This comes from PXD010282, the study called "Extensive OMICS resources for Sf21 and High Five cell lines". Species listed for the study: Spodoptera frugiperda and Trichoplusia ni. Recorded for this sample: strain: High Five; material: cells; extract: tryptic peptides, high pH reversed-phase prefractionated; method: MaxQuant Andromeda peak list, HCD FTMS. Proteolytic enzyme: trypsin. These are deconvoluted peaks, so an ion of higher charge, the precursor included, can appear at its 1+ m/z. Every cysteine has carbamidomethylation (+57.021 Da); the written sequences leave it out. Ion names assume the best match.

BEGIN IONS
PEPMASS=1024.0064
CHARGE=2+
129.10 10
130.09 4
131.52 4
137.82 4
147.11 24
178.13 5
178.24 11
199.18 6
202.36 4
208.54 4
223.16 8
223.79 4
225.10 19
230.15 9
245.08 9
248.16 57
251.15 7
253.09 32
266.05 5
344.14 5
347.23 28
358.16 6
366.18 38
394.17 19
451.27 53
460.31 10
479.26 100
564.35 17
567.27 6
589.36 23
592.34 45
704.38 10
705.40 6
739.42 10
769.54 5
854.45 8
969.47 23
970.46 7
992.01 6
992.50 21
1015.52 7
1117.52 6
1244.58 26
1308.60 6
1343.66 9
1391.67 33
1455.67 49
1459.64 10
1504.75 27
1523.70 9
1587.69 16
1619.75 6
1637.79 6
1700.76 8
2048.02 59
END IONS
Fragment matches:
y1 +K 147.11
y2 +T 248.16
y3 +V 347.23
y4 +L 460.31
y5 +E 589.36
y6 +D 704.38
y11 1308.60
y12 +F 1455.67
b4 479.26
b5 +I 592.34
b6 +F 739.42
b7 +D 854.45
b8 +D 969.47
b10 +M[Oxidation]Q 1244.58
b13 +VDE 1587.69
b14 +L 1700.76
y1-18 129.10
y1-17 130.09
y2-18 230.15
y12-64 1391.67
y13-64 1504.75
b13-64 1523.70
a2 199.18
a4 451.27
a5 564.35
HI-28 internal 223.16
DH-28 internal 225.10
DE internal 245.08
HI internal 251.15
DH internal 253.09
VDE internal 344.14
DEL internal 358.16
IDH internal 366.18
Peptide: IIDHIFDDM[Oxidation]QVDELVTK - confident
Elemental formula: C90H143N21O31S
Explained intensity: 77%
Protein match: Dolichyl-diphosphooligosaccharide--protein glycosyltransferase subunit 1 (LOC113496782, A0A7E5VU81)